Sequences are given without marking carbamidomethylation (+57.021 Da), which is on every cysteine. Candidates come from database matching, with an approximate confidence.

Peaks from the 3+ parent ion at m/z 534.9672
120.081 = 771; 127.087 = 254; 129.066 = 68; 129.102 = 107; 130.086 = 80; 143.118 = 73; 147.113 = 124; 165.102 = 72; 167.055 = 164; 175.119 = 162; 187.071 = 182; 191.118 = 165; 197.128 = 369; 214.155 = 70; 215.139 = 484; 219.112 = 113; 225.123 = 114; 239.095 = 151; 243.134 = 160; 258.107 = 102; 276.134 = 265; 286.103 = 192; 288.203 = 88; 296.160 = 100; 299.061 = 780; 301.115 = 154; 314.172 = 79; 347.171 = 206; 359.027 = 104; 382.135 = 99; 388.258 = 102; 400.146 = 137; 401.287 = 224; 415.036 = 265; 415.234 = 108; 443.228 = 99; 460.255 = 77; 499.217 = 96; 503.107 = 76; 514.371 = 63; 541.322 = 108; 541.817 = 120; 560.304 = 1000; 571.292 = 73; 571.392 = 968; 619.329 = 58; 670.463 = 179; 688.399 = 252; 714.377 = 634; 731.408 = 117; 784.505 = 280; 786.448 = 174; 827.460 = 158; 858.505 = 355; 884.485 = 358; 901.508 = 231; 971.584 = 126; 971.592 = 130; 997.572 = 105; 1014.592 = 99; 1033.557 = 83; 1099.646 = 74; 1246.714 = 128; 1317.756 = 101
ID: ELAFQLGLK[Carbamyl]GDQIK (confidence 85%)
Precursor mass error: +1.3 ppm
Explained intensity: 42%
Bond coverage: 8 of 13
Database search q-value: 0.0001
Source protein: Succinate--CoA ligase [ADP-forming] subunit beta (sucC, P53593)
Species: Pseudomonas aeruginosa
Neutral mass: 1601.880 Da
Order not fixed by the main ion series: E1-L2, F4-Q5, G7-L8, G10-D11, Q12-I13
Peak identities:
120.081 = 771 <immonium F>; 127.087 = 254 <?>; 129.066 = 68 <?>; 129.102 = 107 <y1-H2O>; 130.086 = 80 <y1-NH3>; 143.118 = 73 <?>; 147.113 = 124 <y1>; 165.102 = 72 <?>; 167.055 = 164 <?>; 175.119 = 162 <?>; 187.071 = 182 <?>; 191.118 = 165 <?>; 197.128 = 369 <?>; 214.155 = 70 <?>; 215.139 = 484 <a2>; 219.112 = 113 <?>; 225.123 = 114 <b2-H2O>; 239.095 = 151 <?>; 243.134 = 160 <b2>; 258.107 = 102 <?>; 276.134 = 265 <?>; 286.103 = 192 <?>; 288.203 = 88 <?>; 296.160 = 100 <b3-H2O>; 299.061 = 780 <?>; 301.115 = 154 <internal-GDQ>; 314.172 = 79 <b3>; 347.171 = 206 <internal-AFQ>; 359.027 = 104 <?>; 382.135 = 99 <?>; 388.258 = 102 <y3>; 400.146 = 137 <?>; 401.287 = 224 <?>; 415.036 = 265 <?>; 415.234 = 108 <?>; 443.228 = 99 <b4-H2O>; 460.255 = 77 <internal-LAFQ>; 499.217 = 96 <?>; 503.107 = 76 <?>; 514.371 = 63 <?>; 541.322 = 108 <?>; 541.817 = 120 <?>; 560.304 = 1000 <y5>; 571.292 = 73 <b5-H2O>; 571.392 = 968 <?>; 619.329 = 58 <?>; 670.463 = 179 <?>; 688.399 = 252 <?>; 714.377 = 634 <y6-NH3>; 731.408 = 117 <y6>; 784.505 = 280 <?>; 786.448 = 174 <?>; 827.460 = 158 <y7-NH3>; 858.505 = 355 <?>; 884.485 = 358 <y8-NH3>; 901.508 = 231 <y8>; 971.584 = 126 <?>; 971.592 = 130 <?>; 997.572 = 105 <y9-NH3>; 1014.592 = 99 <y9>; 1033.557 = 83 <?>; 1099.646 = 74 <?>; 1246.714 = 128 <?>; 1317.756 = 101 <?>

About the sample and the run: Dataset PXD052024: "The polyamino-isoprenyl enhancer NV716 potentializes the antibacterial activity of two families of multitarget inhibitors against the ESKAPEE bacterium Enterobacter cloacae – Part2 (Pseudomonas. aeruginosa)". Organism(s): Pseudomonas aeruginosa BWHPSA046. Sample details: strain: PAO1; material: total cell lysate; extract: streptavidin enrichment of desthiobiotin-clicked proteins. Protease: trypsin. What were the spectra measured on? Q Exactive Plus. Multiply charged fragments may be listed at their singly charged m/z, since the data were charge-deconvoluted.